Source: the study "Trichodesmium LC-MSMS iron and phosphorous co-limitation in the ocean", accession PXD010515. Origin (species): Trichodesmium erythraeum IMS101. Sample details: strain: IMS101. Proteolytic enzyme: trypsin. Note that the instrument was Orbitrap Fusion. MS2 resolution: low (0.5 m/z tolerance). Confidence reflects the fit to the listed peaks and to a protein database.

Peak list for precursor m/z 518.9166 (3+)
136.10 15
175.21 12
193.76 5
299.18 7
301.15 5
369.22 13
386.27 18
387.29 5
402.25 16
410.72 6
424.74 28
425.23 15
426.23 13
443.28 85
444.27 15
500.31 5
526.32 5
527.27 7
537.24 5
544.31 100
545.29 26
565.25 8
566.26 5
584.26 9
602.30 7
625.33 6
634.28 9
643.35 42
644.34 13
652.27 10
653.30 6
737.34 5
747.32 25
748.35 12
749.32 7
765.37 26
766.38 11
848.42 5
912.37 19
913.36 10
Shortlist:
1. YTHYSLM(ox)VTGPNR (99%)
Modified residues: oxidation on M7
Elemental formula: C68H103N19O21S
Theoretical neutral mass: 1553.7297 Da
Precursor mass error: -1.1 ppm
Bond coverage: 9 of 12
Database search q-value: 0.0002
Protein: Ferritin and Dps (Tery_2787, Q110V6)
Location: 30-42
Organism: Trichodesmium erythraeum
Residues whose order the peaks leave open: Y1-H3, P11-N12
Fragment assignments: 136.10 is Imm-Y; 175.21 is y1; 193.76 is y3++; 369.22 is y3-NH3; 386.27 is y3; 387.29 is y3 M+1; 402.25 is b3; 443.28 is y4; 444.27 is y4 M+1; 526.32 is y5-H2O; 527.27 is y5-NH3; 537.24 is a4; 544.31 is y5; 545.29 is y5 M+1; 565.25 is b4; 634.28 is b5-H2O or b11++; 643.35 is y6; 644.34 is y6 M+1; 652.27 is b5; 653.30 is b5 M+1; 747.32 is b6-H2O; 748.35 is b6-H2O M+1; 765.37 is b6; 766.38 is b6 M+1; 912.37 is b7; 913.36 is b7 M+1